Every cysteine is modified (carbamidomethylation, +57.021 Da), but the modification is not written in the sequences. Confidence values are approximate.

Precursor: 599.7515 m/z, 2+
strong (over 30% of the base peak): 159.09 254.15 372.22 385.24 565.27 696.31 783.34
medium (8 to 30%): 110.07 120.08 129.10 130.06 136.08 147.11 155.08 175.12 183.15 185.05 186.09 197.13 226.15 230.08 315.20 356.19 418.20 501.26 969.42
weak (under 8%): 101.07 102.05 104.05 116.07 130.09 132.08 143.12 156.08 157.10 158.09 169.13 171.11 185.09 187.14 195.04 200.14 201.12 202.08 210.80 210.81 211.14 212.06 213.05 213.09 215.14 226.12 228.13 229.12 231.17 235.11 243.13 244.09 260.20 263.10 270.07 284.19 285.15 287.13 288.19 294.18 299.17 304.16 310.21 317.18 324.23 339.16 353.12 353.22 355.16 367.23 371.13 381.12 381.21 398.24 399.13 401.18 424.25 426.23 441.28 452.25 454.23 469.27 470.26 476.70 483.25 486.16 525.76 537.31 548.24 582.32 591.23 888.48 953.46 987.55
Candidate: DNWSMFNER, probability 99%
Mods: none | Calculated mass: 1197.4873 Da | Share of listed intensity explained: 38% | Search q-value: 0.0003 | From protein: Aminopeptidase (LOC116307796, A0A6P8J852) | Position in protein: 829-837 | Neutral mass: 1197.488 Da
Fragment matches:
| m/z | ion |
|---|---|
| 175.12 | y1 |
| 304.16 | y2 |
| 418.20 | y3 |
| 565.27 | y4 |
| 696.31 | y5 |
| 783.34 | y6 |
| 969.42 | y7 |
| 230.08 | b2 |
| 158.09 | y1-17 |
| 287.13 | y2-17 |
| 401.18 | y3-17 |
| 548.24 | y4-17 |
| 476.70 | y7-17^2 |
| 212.06 | b2-18 |
| 213.05 | b2-17 |
| 399.13 | b3-17 |
| 486.16 | b4-17 |
| 202.08 | a2 |
| 591.23 | p-17^2 |
| 102.05 | Imm-E |
| 104.05 | Imm-M |
| 120.08 | Imm-F |
| 159.09 | Imm-W |

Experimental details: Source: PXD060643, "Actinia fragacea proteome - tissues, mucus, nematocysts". Species: Actinia fragacea. Recorded for this sample: extract: SDT buffer protein extract, trypsin digest. Digestion enzyme: trypsin. Acquired on Q Exactive HF.